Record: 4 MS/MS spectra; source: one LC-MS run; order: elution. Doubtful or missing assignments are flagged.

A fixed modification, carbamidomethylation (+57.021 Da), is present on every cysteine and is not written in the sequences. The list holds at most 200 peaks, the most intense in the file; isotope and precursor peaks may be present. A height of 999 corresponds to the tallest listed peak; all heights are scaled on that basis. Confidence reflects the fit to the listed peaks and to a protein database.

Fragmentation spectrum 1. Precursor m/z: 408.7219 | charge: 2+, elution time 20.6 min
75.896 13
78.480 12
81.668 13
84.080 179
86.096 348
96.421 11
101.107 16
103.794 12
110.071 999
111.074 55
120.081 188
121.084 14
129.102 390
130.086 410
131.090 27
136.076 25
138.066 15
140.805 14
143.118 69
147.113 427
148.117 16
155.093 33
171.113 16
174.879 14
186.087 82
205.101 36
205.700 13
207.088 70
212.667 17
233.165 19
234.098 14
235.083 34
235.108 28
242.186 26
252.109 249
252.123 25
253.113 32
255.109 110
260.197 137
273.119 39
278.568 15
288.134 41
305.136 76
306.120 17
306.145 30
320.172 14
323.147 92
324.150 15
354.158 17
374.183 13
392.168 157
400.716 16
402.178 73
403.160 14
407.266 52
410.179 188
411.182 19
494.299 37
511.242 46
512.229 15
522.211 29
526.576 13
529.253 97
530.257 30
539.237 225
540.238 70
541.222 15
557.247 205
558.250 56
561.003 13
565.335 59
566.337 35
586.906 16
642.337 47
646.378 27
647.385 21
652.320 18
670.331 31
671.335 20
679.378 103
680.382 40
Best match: HNASFLK
Probability correct: 0.98
Mods: none
Cleavages seen: 5 of 6
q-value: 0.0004
Peak identities: 110.071: imm. H | 147.113: y1 | 130.086: y1-NH3 | 129.102: y1-H2O | 86.096: imm. L/I | 252.109: b2 | 539.237: b5-H2O | 557.247: b5 | 120.081: imm. F | 84.080: imm. K-NH3 | 392.168: b4-H2O | 260.197: y2 | 255.109: internal NAS-H2O | 679.378: y6 | 529.253: a5 | 323.147: b3 | 186.087: internal NA | 305.136: b3-H2O | 540.238: b5-H2O isotope | 565.335: y5 | 558.250: b5 isotope | 111.074: imm. H isotope | 642.337: a6 | 288.134: internal ASF-H2O | 680.382: y6 isotope | 273.119: internal NAS | 494.299: y4 | 566.337: y5 isotope | 235.083: b2-NH3 | 253.113: b2 isotope | 670.331: b6 | 530.257: a5 isotope | 306.145: internal ASF | 235.108: internal SF | 131.090: y1-NH3 isotope | 242.186: y2-H2O | 671.335: b6 isotope | 652.320: b6-H2O | 306.120: b3-NH3 | 148.117: y1 isotope | 101.107: imm. K | 324.150: b3 isotope | 121.084: imm. F isotope | 234.098: b2-H2O

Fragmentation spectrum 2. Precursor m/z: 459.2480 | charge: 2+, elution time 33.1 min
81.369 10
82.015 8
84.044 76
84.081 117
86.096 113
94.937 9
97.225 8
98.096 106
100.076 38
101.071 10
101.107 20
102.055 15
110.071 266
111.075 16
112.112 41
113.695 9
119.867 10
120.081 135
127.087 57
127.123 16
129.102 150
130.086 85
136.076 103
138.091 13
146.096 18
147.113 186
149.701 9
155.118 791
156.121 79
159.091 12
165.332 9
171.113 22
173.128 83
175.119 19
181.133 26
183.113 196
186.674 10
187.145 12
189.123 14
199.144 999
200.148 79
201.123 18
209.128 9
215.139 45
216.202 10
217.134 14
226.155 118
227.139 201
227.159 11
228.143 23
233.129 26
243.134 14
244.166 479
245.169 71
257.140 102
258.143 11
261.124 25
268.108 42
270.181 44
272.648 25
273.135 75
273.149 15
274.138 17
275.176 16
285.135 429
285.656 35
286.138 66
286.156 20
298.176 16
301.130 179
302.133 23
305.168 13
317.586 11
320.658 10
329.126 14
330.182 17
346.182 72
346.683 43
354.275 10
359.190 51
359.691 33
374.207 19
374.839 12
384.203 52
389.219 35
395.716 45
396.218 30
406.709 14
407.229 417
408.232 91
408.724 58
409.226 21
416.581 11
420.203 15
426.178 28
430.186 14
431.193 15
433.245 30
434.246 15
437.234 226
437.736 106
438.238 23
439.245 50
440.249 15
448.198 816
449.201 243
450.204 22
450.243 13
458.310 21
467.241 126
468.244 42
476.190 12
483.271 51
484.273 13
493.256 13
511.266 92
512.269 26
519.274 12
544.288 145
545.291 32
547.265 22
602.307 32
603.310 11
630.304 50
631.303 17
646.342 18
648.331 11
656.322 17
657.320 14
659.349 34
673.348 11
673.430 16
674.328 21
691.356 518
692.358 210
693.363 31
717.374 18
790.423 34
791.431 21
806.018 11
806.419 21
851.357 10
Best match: (+26)-TVFHYPK
Probability correct: 0.75
Peak identities: 199.144: a2 | 448.198: internal FHY | 691.356: y5 | 244.166: y2 | 285.135: internal FH | 407.229: y3 | 110.071: imm. H | 449.201: internal FHY isotope | 692.358: y5 isotope | 227.139: b2 | 147.113: y1 | 301.130: internal HY | 129.102: y1-H2O | 544.288: y4 | 120.081: imm. F | 226.155: y2-H2O | 84.081: imm. K-NH3 | 136.076: imm. Y | 257.140: internal FH-CO | 511.266: b4 | 408.232: y3 isotope | 130.086: y1-NH3 | 200.148: a2 isotope | 273.135: internal HY-CO | 346.182: y5++ | 245.169: y2 isotope | 286.138: internal FH isotope | 384.203: internal VFH | 483.271: a4 | 395.716: y6++ | 346.683: y5++ isotope | 100.076: a1 | 389.219: y3-H2O | 790.423: y6 | 545.291: y4 isotope | 693.363: y5 2nd isotope | 396.218: y6++ isotope | 233.129: internal YP-CO | 512.269: b4 isotope | 272.648: y4++ | 261.124: internal YP | 228.143: b2 isotope | 302.133: internal HY isotope | 450.204: internal FHY 2nd isotope | 547.265: internal VFHY | 674.328: b5 | 791.431: y6 isotope | 101.107: imm. K | 374.207: b3 | 656.322: b5-H2O | 274.138: internal HY-CO isotope | 111.075: imm. H isotope | 273.149: y4++ isotope | 657.320: b5-H2O isotope | 493.256: b4-H2O | 484.273: a4 isotope | 450.243: p-H2O++ | 258.143: internal FH-CO isotope | 227.159: y2-H2O isotope | 209.128: b2-H2O

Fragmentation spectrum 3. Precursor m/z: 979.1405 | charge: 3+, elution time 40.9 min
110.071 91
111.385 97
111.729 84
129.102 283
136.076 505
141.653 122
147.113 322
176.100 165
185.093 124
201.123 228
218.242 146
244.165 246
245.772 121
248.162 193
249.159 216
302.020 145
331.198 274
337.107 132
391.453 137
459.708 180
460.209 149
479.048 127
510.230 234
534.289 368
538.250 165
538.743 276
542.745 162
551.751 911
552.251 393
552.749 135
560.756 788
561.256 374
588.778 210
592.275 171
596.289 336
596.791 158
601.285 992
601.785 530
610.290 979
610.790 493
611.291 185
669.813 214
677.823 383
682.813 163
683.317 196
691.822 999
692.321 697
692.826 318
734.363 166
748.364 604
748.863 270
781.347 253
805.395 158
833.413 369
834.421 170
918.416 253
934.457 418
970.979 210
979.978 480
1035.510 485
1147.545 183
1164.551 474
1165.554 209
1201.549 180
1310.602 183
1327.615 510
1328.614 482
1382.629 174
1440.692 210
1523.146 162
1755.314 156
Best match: not identified

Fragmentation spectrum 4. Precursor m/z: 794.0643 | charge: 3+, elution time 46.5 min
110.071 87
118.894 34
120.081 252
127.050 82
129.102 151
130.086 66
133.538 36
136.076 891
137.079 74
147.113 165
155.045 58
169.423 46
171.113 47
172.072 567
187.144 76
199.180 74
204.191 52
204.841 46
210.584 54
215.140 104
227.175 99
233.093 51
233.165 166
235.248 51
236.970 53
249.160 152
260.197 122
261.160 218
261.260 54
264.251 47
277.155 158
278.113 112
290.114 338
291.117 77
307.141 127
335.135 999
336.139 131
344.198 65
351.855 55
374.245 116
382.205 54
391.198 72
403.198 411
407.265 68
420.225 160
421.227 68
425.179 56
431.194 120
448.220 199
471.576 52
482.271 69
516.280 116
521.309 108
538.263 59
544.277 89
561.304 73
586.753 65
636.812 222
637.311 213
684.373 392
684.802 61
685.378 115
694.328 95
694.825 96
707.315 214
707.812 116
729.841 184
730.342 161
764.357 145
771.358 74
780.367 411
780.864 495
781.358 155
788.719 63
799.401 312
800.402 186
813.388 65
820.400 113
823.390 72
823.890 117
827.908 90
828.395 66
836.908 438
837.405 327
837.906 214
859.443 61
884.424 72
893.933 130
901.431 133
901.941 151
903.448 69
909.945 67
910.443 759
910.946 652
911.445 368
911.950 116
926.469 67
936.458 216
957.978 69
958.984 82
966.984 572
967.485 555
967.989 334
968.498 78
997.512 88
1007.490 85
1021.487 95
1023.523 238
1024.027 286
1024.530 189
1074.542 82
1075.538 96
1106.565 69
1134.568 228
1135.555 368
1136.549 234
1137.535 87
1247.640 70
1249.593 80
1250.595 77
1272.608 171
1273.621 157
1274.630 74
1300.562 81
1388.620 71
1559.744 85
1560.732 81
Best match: GNYLLFLTADHGAAHN(deam)YNFLK
Probability correct: 0.99
Mods: deamidation on N16
Cleavages seen: 18 of 20
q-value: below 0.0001
Peak identities: 335.135: b3 | 136.076: imm. Y | 910.443: y16++ | 910.946: y16++ isotope | 966.984: y17++ | 172.072: b2 | 967.485: y17++ isotope | 780.864: y14++ isotope | 836.908: y15++ | 780.367: y14++ | 684.373: y5 | 1135.555: y10 | 911.445: y16++ 2nd isotope | 967.989: y17++ 2nd isotope | 837.405: y15++ isotope | 799.401: y6 | 1024.027: y18++ isotope | 120.081: imm. F | 1023.523: y18++ | 1136.549: y10 isotope | 636.812: y11++ | 261.160: y4++ | 936.458: y7 | 837.906: y15++ 2nd isotope | 637.311: y11++ isotope | 448.220: b4 | 1024.530: y18++ 2nd isotope | 800.402: y6 isotope | 729.841: y13++ | 1272.608: y11 | 147.113: y1 | 730.342: y13++ isotope | 420.225: a4 | 277.155: internal YL | 1273.621: y11 isotope | 781.358: y14++ 2nd isotope | 249.160: internal YL-CO | 129.102: y1-H2O | 901.431: y16-H2O++ | 336.139: b3 isotope | 307.141: a3 | 260.197: y2 | 431.194: b4-NH3 | 911.950: y16++ 3rd isotope | 374.245: internal LLF | 685.378: y5 isotope | 278.113: internal NY | 521.309: y4 | 215.140: internal LT | 227.175: internal LL | 694.825: y12++ isotope | 694.328: y12++ | 827.908: y15-H2O++ | 544.277: b5-NH3 | 110.071: imm. H | 1007.490: y8 | 968.498: y17++ 3rd isotope | 187.144: internal LT-CO | 137.079: imm. Y isotope | 1274.630: y11 2nd isotope | 771.358: y14-H2O++ | 199.180: internal LL-CO | 561.304: b5 | 391.198: internal NYL | 957.978: y17-H2O++ | 421.227: a4 isotope | 407.265: y3 | 130.086: y1-NH3 | 828.395: y15-NH3++ | 538.263: internal YNFL | 155.045: b2-NH3 | 425.179: internal YNF

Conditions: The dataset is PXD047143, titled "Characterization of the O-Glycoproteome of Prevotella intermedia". Sample source (organism): Prevotella intermedia ATCC 25611 = DSM 20706. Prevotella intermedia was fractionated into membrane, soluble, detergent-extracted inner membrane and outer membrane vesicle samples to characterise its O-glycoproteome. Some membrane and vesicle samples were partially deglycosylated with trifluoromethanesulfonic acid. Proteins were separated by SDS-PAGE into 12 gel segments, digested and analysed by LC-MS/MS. Recorded for this sample: strain: ATCC 25611. Proteins were cut into peptides with trypsin. Spectra were acquired on Orbitrap Fusion Lumos.